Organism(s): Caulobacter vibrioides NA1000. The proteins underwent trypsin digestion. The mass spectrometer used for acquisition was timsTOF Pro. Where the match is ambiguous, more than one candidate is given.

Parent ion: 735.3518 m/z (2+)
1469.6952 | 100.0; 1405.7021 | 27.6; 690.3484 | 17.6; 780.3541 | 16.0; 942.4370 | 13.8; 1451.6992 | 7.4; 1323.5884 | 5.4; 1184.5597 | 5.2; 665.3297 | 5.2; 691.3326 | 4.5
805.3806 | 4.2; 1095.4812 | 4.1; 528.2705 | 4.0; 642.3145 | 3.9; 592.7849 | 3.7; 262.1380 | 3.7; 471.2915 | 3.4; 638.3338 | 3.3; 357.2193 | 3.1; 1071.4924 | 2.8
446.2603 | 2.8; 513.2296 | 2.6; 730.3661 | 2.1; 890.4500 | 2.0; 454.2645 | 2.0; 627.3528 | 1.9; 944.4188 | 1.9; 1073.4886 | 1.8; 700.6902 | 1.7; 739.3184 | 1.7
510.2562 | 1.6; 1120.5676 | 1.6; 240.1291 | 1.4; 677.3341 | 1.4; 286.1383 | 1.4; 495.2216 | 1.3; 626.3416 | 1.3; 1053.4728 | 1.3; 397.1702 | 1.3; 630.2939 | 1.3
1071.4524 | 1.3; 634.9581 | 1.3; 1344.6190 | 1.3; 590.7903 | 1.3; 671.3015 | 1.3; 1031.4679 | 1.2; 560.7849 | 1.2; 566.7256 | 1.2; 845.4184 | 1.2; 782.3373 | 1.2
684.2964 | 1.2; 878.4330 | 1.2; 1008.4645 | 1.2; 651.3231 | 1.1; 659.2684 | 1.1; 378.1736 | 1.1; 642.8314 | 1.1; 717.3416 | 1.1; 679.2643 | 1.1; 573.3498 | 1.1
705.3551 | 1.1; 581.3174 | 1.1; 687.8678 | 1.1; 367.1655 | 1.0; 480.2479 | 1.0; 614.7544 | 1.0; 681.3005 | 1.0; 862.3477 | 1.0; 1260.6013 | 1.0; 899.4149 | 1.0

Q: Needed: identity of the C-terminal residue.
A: K (lysine).

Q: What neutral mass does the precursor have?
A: 1468.689 Da; that is (m/z − 1.00728) times 2.

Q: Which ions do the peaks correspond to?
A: 262.1380 -> y2 +DK; 446.2603 -> y4 +AL; 690.3484 -> y6 +PM[Oxidation]; 805.3806 -> y7 +D; 942.4370 -> y8 +H; 1071.4924 -> y9 +E; 1184.5597 -> y10 +L; 592.7849 -> y10++; 642.3145 -> y11++ +V; 286.1383 -> b3 +GEV; 528.2705 -> b5 +LE; 665.3297 -> b6 +H; 780.3541 -> b7 +D; 1095.4812 -> b10 +PM[Oxidation]A; 1323.5884 -> b12 +LD; 357.2193 -> y3-H2O; 878.4330 -> y8-CH4SO; 1053.4728 -> y9-H2O; 1120.5676 -> y10-CH4SO; 560.7849 -> y10-CH4SO++; 510.2562 -> b5-H2O; 1469.6952 -> precursor; 495.2216 -> internal-LEHD

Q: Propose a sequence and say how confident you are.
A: GEVLEHDPM[Oxidation]ALDK 99%

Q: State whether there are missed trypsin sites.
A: Missed cleavages: none.

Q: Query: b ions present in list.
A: b3, b5, b6, b7, b10 and b12.